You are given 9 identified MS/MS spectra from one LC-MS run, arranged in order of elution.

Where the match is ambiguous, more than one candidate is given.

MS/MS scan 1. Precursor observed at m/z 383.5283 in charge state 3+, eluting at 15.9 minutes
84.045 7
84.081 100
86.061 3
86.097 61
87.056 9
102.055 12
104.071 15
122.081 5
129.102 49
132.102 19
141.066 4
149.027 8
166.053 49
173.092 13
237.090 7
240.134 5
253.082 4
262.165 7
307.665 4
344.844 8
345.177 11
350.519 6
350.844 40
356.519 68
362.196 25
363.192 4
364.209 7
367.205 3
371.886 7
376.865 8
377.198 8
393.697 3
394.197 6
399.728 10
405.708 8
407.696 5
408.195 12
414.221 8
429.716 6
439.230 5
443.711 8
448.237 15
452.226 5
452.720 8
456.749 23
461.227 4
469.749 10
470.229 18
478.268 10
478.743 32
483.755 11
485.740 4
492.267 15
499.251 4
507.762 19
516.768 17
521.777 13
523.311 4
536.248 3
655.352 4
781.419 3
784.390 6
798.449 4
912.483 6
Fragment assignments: 166.053 -> y1 +M[Oxidation]; 237.090 -> y2 +A; 364.209 -> b6^2; 798.449 -> b7 +A; 399.728 -> b7^2; 912.483 -> b8 +N; 456.749 -> b8^2; 492.267 -> b9^2 +A; 173.092 -> y2-64; 240.134 -> b2-18; 781.419 -> b7-17; 448.237 -> b8-17^2; 483.755 -> b9-17^2; 362.196 -> precursor-64^3; 84.045 -> imm E-18; 84.081 -> imm K-17; 86.097 -> imm L/I; 87.056 -> imm N; 102.055 -> imm E
Top candidate: KEIREAANAM[Oxidation]
Estimated confidence: highly likely, 90%
Formula: C46H81N15O17S | Precursor error: -2.2 ppm | Protein: Long-chain-fatty-acid--CoA ligase 4 (ACSL4, O60488)

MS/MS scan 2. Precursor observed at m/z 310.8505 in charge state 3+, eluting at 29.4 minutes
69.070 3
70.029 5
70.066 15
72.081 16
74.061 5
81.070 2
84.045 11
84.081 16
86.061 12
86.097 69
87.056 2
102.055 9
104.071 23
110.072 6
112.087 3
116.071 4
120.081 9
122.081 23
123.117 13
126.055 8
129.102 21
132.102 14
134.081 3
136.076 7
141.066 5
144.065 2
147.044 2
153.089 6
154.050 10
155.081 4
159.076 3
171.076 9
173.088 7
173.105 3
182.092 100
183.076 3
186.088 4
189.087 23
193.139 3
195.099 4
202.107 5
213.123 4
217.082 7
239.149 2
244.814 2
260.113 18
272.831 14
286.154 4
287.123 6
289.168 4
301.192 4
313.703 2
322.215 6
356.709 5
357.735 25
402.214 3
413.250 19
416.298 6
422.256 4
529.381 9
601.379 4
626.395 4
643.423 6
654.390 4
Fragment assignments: 132.102 -> y1 +L; 416.298 -> y3 +RK; 529.381 -> y4 +I; 643.423 -> y5 +N; 322.215 -> y5^2; 357.735 -> y6^2 +A; 422.256 -> y7^2 +E; 217.082 -> b2 +SE; 626.395 -> y5-17; 313.703 -> y5-17^2; 413.250 -> y7-18^2; 189.087 -> a2; 84.045 -> imm E-18; 84.081 -> imm K-17; 86.097 -> imm L/I; 87.056 -> imm N; 102.055 -> imm E; 112.087 -> imm R-17
Top candidate: SEANIRKL
Estimated confidence: almost certain, 99%
Formula: C39H71N13O13 | Precursor error: +0.3 ppm | Protein: Vesicle-fusing ATPase (NSF, P46459)

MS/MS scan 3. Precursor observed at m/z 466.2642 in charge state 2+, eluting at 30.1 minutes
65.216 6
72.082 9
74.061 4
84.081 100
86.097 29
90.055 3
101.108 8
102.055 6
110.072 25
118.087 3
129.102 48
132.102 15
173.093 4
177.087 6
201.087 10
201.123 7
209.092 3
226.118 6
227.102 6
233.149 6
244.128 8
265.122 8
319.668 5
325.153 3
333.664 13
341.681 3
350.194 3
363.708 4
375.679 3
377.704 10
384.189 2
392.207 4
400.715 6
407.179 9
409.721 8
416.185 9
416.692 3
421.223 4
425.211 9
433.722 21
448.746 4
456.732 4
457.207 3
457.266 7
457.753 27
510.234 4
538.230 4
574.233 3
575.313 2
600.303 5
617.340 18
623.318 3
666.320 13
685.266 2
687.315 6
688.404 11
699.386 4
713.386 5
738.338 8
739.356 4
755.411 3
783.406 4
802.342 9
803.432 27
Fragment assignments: 132.102 -> y1 +L; 233.149 -> y2 +T; 575.313 -> y5 +RGE; 688.404 -> y6 +I; 803.432 -> y7 +D; 244.128 -> b2 +KD; 699.386 -> b6; 350.194 -> b6^2; 400.715 -> b7^2 +T; 226.118 -> b2-18; 227.102 -> b2-17; 341.681 -> b6-17^2; 783.406 -> b7-17; 392.207 -> b7-17^2; 101.108 -> a1; 457.266 -> precursor-18^2; 457.753 -> precursor-17^2; 74.061 -> imm T; 84.081 -> imm K-17; 86.097 -> imm L/I; 102.055 -> imm E
Top candidate: KDIRGETL
Estimated confidence: almost certain, 98%
Formula: C39H70N12O14 | Precursor error: +0.4 ppm | Protein: Retinol dehydrogenase 13 (RDH13, Q8NBN7)
Likely interfering peptide: KDIDGHM[Oxidation]V (2+), giving 118.087 -> y1; 265.122 -> y2; 574.233 -> y5; 666.320 -> b6; 687.315 -> y6; 802.342 -> y7

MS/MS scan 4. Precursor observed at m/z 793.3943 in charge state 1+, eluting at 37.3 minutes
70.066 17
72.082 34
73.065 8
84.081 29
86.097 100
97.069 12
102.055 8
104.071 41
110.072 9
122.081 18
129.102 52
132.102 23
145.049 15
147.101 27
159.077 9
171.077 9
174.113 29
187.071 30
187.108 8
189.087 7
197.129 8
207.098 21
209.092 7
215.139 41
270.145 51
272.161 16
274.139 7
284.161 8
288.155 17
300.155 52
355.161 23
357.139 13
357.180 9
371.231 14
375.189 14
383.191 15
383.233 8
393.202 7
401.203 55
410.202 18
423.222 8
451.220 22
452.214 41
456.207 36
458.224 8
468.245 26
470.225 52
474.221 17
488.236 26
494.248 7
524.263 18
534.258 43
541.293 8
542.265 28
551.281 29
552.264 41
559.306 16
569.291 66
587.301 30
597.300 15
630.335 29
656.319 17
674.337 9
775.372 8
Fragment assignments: 207.098 -> y2 +ST; 393.202 -> y4 +SV; 494.248 -> y5 +T; 187.071 -> b2 +GE; 300.155 -> b3 +I; 401.203 -> b4 +T; 488.236 -> b5 +S; 587.301 -> b6 +V; 674.337 -> b7 +S; 189.087 -> y2-18; 288.155 -> y3-18; 375.189 -> y4-18; 383.191 -> b4-18; 470.225 -> b5-18; 569.291 -> b6-18; 656.319 -> b7-18; 159.077 -> a2; 272.161 -> a3; 559.306 -> a6; 274.139 -> internal-SVS; 72.082 -> imm V; 86.097 -> imm L/I; 102.055 -> imm E
Top candidate: GEITSVST
Estimated confidence: almost certain, 99%
Formula: C32H56N8O15 | Precursor error: +0.6 ppm | Protein: Negative elongation factor C/D (NELFCD, Q8IXH7)

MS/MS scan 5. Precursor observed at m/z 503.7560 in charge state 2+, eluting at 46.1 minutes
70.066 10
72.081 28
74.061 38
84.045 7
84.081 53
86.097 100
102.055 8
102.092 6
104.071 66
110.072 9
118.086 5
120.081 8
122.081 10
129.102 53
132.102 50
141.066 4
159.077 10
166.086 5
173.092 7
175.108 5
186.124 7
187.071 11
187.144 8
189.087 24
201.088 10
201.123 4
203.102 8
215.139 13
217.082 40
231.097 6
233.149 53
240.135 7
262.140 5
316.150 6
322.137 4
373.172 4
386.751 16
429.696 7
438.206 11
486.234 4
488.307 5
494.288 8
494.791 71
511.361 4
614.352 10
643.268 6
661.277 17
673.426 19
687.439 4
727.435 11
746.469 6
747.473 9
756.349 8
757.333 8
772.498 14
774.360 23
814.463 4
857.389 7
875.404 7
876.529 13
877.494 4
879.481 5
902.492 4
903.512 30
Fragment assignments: 132.102 -> y1 +L; 233.149 -> y2 +T; 373.172 -> b3 +KED; 661.277 -> b6 +SNS; 774.360 -> b7 +L; 875.404 -> b8 +T; 438.206 -> b8^2; 215.139 -> y2-18; 240.135 -> b2-18; 643.268 -> b6-18; 322.137 -> b6-18^2; 756.349 -> b7-18; 757.333 -> b7-17; 857.389 -> b8-18; 429.696 -> b8-17^2; 74.061 -> imm T; 84.045 -> imm E-18; 84.081 -> imm K-17; 86.097 -> imm L/I; 102.055 -> imm E
Top candidate: KEDSNSLTL
Estimated confidence: almost certain, 99%
Formula: C41H71N11O18 | Precursor error: -0.4 ppm | Protein: Rab9 effector protein with kelch motifs (RABEPK, Q7Z6M1)

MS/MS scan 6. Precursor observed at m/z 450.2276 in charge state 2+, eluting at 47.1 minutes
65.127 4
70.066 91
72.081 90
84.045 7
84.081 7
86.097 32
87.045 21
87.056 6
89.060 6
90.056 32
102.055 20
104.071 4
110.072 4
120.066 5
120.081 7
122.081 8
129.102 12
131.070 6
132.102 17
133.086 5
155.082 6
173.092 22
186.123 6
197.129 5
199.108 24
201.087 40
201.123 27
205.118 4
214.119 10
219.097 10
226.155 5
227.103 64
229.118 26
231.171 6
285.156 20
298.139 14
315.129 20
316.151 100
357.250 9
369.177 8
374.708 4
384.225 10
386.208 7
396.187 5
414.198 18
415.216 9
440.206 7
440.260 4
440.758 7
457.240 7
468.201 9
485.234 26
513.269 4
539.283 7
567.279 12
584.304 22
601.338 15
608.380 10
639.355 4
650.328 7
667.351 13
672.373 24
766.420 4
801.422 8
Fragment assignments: 90.056 -> y1 +A; 219.097 -> y2 +E; 316.151 -> y3 +P; 415.216 -> y4 +V; 201.087 -> b2 +AE; 315.129 -> b3 +N; 414.198 -> b4 +V; 485.234 -> b5 +A; 584.304 -> b6 +V; 298.139 -> y3-18; 396.187 -> b4-18; 567.279 -> b6-17; 173.092 -> a2; 457.240 -> a5; 186.123 -> internal-NV-28; 197.129 -> internal-VP; 199.108 -> internal-PE-28; 214.119 -> internal-NV; 227.103 -> internal-PE; 285.156 -> internal-NVA; 384.225 -> internal-NVAV; 70.066 -> imm P; 72.081 -> imm V; 84.045 -> imm E-18; 87.056 -> imm N; 102.055 -> imm E
Top candidate: AENVAVPEA
Estimated confidence: almost certain, 99%
Formula: C38H62N10O15 | Precursor error: +1.2 ppm | Protein: Eukaryotic translation initiation factor 3 subunit B (EIF3B, P55884)

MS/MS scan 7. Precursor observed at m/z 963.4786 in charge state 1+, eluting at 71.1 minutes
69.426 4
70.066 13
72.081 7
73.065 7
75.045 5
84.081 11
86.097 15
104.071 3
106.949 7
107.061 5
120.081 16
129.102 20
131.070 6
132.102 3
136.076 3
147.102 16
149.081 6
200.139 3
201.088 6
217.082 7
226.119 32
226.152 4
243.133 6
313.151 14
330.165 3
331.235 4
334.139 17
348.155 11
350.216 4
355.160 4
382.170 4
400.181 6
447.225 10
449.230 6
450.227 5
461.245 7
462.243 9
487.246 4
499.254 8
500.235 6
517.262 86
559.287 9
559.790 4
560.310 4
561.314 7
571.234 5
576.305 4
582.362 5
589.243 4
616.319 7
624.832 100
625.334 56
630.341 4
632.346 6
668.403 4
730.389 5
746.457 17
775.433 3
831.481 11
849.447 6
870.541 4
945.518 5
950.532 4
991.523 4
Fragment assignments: 517.262 -> y5; 630.341 -> y6 +L; 334.139 -> b3 +ADF; 447.225 -> b4 +L; 499.254 -> y5-18; 500.235 -> y5-17; 313.151 -> internal-PQS; 400.181 -> internal-PQSS; 70.066 -> imm P; 72.081 -> imm V; 86.097 -> imm L/I; 120.081 -> imm F
Top candidate: ADFLPQSSV
Estimated confidence: highly likely, 90%
Formula: C43H66N10O15 | Precursor error: +0.4 ppm | Protein: E3 ubiquitin-protein ligase Praja-1 (PJA1, Q8NG27)

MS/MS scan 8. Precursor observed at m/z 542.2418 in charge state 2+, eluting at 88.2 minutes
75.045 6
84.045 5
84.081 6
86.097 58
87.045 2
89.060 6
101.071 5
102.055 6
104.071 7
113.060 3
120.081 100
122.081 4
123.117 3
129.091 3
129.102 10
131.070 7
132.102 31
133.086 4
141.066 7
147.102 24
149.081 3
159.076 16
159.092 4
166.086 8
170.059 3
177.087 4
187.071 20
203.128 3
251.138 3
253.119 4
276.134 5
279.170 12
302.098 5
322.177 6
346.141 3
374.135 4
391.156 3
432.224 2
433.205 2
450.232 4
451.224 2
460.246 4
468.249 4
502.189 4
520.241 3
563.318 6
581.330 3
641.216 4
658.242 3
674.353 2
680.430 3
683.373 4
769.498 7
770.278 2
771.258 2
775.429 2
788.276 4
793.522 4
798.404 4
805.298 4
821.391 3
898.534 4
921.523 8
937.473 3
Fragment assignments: 132.102 -> y1 +L; 279.170 -> y2 +F; 187.071 -> b2 +GE; 302.098 -> b3 +D; 658.242 -> b7; 641.216 -> b7-17; 159.076 -> a2; 84.045 -> imm E-18; 86.097 -> imm L/I; 102.055 -> imm E; 120.081 -> imm F
Top candidate: GEDAGNNFFL
Estimated confidence: almost certain, 99%
Formula: C48H66N12O17 | Precursor error: +2.0 ppm | Protein: NEDD8-activating enzyme E1 regulatory subunit (NAE1, Q13564)

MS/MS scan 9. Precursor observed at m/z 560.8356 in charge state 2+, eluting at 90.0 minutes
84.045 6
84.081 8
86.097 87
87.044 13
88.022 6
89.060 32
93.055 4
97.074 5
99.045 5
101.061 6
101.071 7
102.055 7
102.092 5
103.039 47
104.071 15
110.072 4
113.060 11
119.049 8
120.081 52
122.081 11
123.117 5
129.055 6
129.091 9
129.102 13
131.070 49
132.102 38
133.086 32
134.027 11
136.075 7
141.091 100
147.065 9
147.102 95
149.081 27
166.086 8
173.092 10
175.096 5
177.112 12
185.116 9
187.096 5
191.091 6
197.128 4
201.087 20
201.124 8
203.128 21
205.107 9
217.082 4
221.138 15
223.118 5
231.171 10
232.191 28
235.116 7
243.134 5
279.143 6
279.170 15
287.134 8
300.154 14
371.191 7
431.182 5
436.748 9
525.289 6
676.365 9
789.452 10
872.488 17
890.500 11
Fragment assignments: 132.102 -> y1 +L; 231.171 -> y2 +V; 676.365 -> b6; 789.452 -> b7 +L; 890.500 -> b8 +T; 872.488 -> b8-18; 436.748 -> b8-18^2; 84.045 -> imm E-18; 84.081 -> imm K-17; 86.097 -> imm L/I; 102.055 -> imm E; 136.075 -> imm Y
Top candidate: KEALYALTVL
Estimated confidence: highly likely, 90%
Formula: C53H89N11O15 | Precursor error: +2.4 ppm | Protein: ADP-ribosylation factor-binding protein GGA2 (GGA2, Q9UJY4)

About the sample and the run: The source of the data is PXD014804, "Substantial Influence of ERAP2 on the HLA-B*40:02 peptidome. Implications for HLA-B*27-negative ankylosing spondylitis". The specimen is from Homo sapiens. Conditions of this sample: strain: HMy2.C1R transfected with HLA-B*40:02; material: B lymphoblastoid cells; extract: HLA class I-bound peptides (W6/32 immunoaffinity, acid elution). Which protease was used? None; the peptides were measured undigested. Mass spectrometer: Q Exactive. Fragmentation method: HCD.